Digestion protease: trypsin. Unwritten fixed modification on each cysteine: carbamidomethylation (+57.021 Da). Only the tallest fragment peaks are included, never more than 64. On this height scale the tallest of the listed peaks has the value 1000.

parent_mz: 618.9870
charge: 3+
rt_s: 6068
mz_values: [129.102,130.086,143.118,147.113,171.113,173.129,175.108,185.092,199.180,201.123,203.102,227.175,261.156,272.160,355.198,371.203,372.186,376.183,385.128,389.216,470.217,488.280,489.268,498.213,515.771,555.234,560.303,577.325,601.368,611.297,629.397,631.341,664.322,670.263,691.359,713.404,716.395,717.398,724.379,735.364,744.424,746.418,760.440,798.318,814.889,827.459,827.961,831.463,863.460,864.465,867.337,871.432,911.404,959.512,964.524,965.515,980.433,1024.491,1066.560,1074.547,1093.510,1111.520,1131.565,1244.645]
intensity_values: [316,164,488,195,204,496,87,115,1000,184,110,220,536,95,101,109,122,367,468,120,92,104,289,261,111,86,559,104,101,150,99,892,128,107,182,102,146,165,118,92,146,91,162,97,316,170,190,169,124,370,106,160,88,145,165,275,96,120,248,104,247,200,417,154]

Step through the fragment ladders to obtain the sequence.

At charge 3+, a precursor m/z of 618.9870 gives a neutral mass of 1853.939 Da.

The y series goes from the C-terminus, and its starting value is water plus a proton (19.018):
y1 147.113: +128.095 = K
y(n) 261.156: +114.043 = a mass that would fit N, or G + G
y(n) 376.183: +115.027 = D
y(n) 489.268: +113.085 = L/I
y(n) 560.303: +71.035 = A
y(n) 631.341: +71.038 = A
y(n) 744.424: +113.083 = L/I
y(n) 831.463: +87.039 = S
y(n) 959.512: +128.049 = maybe Q, or A + G; order not shown
y(n) 1074.547: +115.035 = a mass that would fit D
y(n) 1131.565: +57.018 = G
y(n) 1244.645: +113.080 = L/I
How far from the last y ion to MH+? 610.30 = a stretch that the mass alone does not identify

b ions: N-terminus first, starting mass one proton (1.007):
b2 227.175: +226.168 = a mass that would fit L/I + L/I
b(n) 611.297: +384.122 = a stretch that the mass alone does not identify
b(n) 724.379: +113.082 = L/I
b(n) 1024.491: +300.112 = maybe H + Y, or N + W; order not shown
b(n) 1111.520: +87.029 = S

Reading, N- to C-terminus: <226.168><384.122>LG<115.035><128.049>SLAALD<114.043>K (unresolved stretches are given as masses). Read L as L or I.

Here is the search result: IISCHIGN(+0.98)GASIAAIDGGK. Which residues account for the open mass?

- II: calculated 226.168, observed 226.168
- SC(+57.02)H: calculated 384.122, observed 384.122
- N(+0.98): calculated 115.027, observed 115.035
- GA: calculated 128.059, observed 128.049
- GG: calculated 114.043, observed 114.043
The whole peptide comes to 1853.931 Da, against 1853.939 measured.

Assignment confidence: 98%
Explained peaks: y1-H2O = 129.102; y1-NH3 = 130.086; int(IG-CO) = 143.118; y1 = 147.113; int(IG) = 171.113; int(IS-CO) = 173.129; a2 = 199.180; int(IS) = 201.123; b2 = 227.175; y3 = 261.156; int(ASI) = 272.160; y4 = 376.183; int(SCH) = 385.128; y5 = 489.268; int(ISCH) = 498.213; y6 = 560.303; b5 = 611.297; y7 = 631.341; y15++ = 691.359; b6 = 724.379; y8 = 744.424; y17++ = 814.889; y9 = 831.463; y18++ = 871.432; y11 = 959.512; b10 = 1024.491; y12 = 1074.547; b11-H2O = 1093.510; b11 = 1111.520; y13 = 1131.565; y14 = 1244.645